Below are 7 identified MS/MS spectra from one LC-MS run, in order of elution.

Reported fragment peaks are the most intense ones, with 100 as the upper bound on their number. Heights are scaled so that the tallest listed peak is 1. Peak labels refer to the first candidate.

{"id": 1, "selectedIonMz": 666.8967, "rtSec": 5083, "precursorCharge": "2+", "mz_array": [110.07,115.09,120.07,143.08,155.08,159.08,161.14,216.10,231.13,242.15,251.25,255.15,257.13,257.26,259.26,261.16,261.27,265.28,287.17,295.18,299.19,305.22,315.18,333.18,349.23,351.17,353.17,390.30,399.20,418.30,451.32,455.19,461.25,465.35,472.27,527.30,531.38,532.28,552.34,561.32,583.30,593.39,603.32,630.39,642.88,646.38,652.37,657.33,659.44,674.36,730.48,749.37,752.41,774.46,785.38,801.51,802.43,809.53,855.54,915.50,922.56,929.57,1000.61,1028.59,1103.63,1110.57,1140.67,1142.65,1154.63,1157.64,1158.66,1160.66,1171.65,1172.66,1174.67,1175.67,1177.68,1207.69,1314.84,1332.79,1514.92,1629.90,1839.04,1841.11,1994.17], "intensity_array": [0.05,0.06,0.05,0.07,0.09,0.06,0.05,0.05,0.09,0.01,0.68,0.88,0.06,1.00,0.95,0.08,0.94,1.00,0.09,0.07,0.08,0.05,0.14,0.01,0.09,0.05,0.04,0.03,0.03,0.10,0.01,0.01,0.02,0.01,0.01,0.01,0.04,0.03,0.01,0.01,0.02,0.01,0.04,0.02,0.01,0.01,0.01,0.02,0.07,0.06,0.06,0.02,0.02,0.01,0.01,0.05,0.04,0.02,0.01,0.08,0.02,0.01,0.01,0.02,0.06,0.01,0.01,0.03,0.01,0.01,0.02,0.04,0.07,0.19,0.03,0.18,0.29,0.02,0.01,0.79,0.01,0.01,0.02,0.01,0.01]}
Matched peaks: whole tag 305.22; y3-18 315.18; a1 390.30; b1 418.30; y5 461.25; b2 531.38; y6 532.28; y7 603.32; y8-17 657.33; b3 659.44; y8 674.36; b4 730.48; b5 801.51; y10 915.50; b7 929.57; b8 1000.61; b10-18 1140.67; p 1332.79
Peptide candidates: {"[TMTpro]-LLQAAAGASAR": "90%"}
Chemical formula: C51[13C]7H102N16[15N]2O17 | Bond coverage: 8 of 10 | Organism: Cricetulus griseus

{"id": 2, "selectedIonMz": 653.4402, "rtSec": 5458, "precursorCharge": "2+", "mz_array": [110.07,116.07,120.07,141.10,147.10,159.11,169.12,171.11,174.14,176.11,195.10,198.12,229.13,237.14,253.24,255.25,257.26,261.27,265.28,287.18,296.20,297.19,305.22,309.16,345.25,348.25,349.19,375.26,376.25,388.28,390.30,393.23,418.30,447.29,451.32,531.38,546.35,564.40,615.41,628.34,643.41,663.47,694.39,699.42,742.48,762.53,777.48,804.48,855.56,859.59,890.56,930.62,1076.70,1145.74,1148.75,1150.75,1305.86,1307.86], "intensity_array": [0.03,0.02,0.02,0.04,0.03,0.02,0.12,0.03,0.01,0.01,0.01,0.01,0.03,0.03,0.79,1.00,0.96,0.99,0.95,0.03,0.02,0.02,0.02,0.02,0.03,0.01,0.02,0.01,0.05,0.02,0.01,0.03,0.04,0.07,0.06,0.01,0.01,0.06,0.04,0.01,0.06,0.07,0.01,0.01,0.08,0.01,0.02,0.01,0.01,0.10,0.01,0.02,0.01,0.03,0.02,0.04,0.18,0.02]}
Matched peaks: a1 348.25; b1 376.25; b2 447.29; y1 451.32; y2 564.40; a4 615.41; b4 643.41; y3 663.47; b5 742.48; y4 762.53; b6 855.56; y5 859.59; y6 930.62; p 1305.86
Peptide candidates: {"[TMTpro]-AAPVVLK[TMTpro]": "90%"}
Chemical formula: C49[13C]14H110N10[15N]4O14 | Bond coverage: 6 of 6

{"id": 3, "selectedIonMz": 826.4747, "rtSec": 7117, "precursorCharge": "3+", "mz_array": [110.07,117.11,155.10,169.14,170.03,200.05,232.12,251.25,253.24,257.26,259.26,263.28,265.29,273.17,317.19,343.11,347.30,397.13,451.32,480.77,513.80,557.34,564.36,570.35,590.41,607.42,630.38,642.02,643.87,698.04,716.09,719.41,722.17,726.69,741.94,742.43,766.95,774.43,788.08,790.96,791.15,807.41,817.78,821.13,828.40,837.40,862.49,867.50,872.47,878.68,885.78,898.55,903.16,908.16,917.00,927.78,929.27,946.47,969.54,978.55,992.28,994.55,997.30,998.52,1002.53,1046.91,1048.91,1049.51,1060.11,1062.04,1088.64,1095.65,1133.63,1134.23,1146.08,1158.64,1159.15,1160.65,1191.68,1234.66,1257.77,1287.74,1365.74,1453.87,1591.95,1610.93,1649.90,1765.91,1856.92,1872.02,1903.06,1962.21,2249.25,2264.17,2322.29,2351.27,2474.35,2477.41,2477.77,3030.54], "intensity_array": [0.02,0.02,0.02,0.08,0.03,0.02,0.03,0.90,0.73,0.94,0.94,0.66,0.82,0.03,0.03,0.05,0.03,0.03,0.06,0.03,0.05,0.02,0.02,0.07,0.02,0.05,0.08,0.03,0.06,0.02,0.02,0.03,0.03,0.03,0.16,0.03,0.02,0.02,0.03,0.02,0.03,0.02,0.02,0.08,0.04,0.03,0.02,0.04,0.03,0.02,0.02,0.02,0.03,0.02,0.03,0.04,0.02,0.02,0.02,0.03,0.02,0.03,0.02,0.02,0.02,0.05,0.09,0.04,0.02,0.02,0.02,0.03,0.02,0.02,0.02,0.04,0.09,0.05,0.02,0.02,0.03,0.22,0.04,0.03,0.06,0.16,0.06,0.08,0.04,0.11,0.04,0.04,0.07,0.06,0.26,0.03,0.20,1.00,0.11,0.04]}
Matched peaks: y1 451.32; b3^2 513.80; b4^2 570.35; y3 607.42; b5^2 643.87; b7^2 741.94; b9-18^2 862.49; y5 867.50; y8 1191.68; b8 1610.93; p 2477.41
Peptide candidates: {"[TMTpro]-C[Carbamidomethyl]K[TMTpro]ELFPVQMEGVK[TMTpro]": "90%"}
Chemical formula: C93[13C]21H188N20[15N]6O29S2 | Bond coverage: 7 of 12

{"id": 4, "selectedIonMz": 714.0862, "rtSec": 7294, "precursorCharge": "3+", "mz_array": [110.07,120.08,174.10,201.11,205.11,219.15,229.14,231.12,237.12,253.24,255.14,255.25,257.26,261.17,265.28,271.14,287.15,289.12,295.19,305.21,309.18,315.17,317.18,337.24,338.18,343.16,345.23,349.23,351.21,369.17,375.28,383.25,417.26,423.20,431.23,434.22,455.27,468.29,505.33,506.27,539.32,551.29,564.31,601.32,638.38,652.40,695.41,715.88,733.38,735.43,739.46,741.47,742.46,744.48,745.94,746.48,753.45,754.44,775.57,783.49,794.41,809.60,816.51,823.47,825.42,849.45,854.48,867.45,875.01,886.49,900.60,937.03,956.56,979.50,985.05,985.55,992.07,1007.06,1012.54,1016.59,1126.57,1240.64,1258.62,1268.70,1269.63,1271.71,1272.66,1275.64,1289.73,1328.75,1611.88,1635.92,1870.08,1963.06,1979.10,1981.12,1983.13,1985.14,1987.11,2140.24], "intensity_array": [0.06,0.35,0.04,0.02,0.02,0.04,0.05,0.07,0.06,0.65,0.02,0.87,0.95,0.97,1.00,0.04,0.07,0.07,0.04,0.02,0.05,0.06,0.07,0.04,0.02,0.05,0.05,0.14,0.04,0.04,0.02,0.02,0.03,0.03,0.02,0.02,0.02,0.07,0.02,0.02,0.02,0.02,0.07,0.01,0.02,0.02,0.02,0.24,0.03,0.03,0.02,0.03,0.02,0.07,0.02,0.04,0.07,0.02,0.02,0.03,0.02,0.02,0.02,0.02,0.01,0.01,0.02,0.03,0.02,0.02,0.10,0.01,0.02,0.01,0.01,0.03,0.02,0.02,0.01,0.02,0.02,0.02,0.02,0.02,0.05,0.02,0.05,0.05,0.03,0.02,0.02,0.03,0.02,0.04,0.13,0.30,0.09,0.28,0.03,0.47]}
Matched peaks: F immonium 120.08; y2-17 255.14; whole tag 305.21; y4 468.29; b2 505.33; b3 652.40; b4-18 735.43; b4 753.45; y12^2 875.01; y5 900.60; b6 1012.54; b8 1240.64; y8-17 1271.71; y11 1635.92; p 2140.24
Peptide candidates: {"[TMTpro]-SIFTVC[Carbamidomethyl]LDK[TMTpro]PVPR": "90%"}
Chemical formula: C85[13C]14H164N20[15N]4O25S | Bond coverage: 7 of 12 | Organism: Cricetulus griseus

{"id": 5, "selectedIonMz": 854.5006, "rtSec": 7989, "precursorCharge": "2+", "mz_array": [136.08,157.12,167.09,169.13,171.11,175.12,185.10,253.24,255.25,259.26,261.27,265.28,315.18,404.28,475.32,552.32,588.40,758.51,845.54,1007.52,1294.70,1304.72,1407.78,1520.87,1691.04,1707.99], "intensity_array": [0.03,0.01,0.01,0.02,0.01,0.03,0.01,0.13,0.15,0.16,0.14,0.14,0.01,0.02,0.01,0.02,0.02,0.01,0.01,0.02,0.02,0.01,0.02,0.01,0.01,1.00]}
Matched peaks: Y immonium 136.08; b1 404.28; b2 475.32; y4 552.32; b3 588.40; b5 758.51; b6 845.54; y9 1007.52; y12 1304.72; p 1707.99
Peptide candidates: {"[TMTpro]-VALIGSPVDLTYR": "90%"}
Chemical formula: C72[13C]7H131N17[15N]2O22 | Bond coverage: 7 of 12 | Organism: Cricetulus griseus

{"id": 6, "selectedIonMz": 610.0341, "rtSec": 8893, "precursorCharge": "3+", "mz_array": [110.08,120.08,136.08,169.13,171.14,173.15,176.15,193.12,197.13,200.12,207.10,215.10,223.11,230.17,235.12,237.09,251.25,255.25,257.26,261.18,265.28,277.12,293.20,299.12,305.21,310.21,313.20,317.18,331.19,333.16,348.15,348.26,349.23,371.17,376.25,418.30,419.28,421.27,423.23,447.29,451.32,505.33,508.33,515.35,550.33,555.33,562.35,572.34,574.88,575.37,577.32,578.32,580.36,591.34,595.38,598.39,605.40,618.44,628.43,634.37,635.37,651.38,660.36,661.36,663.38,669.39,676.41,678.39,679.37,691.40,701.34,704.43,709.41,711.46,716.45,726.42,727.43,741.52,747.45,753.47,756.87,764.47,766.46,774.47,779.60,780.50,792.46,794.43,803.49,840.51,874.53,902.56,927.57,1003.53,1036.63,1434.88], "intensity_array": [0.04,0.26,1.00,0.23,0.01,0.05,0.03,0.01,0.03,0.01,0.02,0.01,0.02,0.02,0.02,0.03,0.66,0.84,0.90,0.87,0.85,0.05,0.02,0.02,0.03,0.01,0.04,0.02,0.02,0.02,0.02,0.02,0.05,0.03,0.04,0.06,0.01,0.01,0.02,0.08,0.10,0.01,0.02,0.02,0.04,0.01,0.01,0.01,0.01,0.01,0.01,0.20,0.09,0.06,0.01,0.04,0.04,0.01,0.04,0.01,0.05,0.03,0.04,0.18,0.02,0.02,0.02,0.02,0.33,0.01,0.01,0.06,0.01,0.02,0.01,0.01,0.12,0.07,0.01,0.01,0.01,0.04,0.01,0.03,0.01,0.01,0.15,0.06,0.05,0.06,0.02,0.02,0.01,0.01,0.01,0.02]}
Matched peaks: F immonium 120.08; whole tag 305.21; a1 348.26; b1 376.25; b2 447.29; y1 451.32; a3 550.33; y2-18 562.35; y7^2 575.37; b3 578.32; y2 580.36; a4 651.38; b4-18 661.36; b4 679.37; y9^2 691.40; y3-18 709.41; y3 727.43; b5 792.46; y4 840.51; y6 1036.63
Peptide candidates: {"[TMTpro]-AAMTIPVIFEK[TMTpro]": "99%"}
Chemical formula: C73[13C]14H144N14[15N]4O21S | Bond coverage: 9 of 10

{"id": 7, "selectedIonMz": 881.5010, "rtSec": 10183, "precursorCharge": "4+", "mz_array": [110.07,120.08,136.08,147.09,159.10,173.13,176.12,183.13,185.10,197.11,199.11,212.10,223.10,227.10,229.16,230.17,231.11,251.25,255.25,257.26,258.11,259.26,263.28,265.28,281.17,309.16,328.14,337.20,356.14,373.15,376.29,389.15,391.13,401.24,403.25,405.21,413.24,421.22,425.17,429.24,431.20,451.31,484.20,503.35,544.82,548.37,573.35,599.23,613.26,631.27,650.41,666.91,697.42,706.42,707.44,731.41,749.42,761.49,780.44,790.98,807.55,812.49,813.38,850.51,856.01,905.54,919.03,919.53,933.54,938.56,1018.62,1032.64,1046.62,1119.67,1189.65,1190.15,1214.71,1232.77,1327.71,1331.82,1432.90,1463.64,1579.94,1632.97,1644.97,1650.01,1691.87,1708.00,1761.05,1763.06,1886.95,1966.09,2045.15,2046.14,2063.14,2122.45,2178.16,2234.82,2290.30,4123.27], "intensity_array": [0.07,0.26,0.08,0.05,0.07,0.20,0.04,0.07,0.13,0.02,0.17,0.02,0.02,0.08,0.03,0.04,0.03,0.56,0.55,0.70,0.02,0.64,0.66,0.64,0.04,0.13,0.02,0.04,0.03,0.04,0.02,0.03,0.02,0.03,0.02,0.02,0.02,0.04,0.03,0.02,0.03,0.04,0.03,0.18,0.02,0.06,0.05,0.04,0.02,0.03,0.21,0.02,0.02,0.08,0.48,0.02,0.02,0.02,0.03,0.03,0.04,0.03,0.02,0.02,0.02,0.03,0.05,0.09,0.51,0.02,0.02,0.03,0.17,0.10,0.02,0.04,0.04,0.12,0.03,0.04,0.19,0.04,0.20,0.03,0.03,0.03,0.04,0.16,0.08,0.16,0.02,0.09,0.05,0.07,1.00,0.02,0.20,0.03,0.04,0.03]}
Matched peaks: F immonium 120.08; internal PEE 356.14; a1 376.29; y1 451.31; internal PEEQ 484.20; b2 503.35; y2 548.37; internal PEEQF 631.27; b3 650.41; b4 707.44; y4 761.49; a6 905.54; y14^2 919.03; y14^2 iso1 919.53; b6 933.54; a7 1018.62; y7 1032.64; b7 1046.62; y8 1119.67; y19^2 1189.65; y19^2 iso1 1190.15; b9-18 1214.71; y9 1232.77; y10 1331.82; y11 1432.90; y12 1579.94; y13 1708.00; y15 1966.09; y16-18 2045.15; y16-17 2046.14; y16 2063.14; y17 2178.16
Peptide candidates: {"[TMTpro]-VVFGPELVSLDPEEQFTVLSLSAGRPK[TMTpro]": "99%"}
Chemical formula: C149[13C]14H262N34[15N]4O47 | Bond coverage: 20 of 26

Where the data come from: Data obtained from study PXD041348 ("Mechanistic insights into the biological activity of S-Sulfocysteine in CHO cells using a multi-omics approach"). The sample under study is from Cricetulus griseus. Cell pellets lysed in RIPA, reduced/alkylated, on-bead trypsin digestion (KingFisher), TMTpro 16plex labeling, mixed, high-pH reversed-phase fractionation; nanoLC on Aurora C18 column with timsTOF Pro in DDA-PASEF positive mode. Experimental condition: run type: fraction series; strain: CHO-K1 GS; material: cells; extract: tryptic peptides, high pH reversed-phase fraction; fraction: fraction 4. Proteolysis was carried out with trypsin. For these measurements the instrument was timsTOF Pro.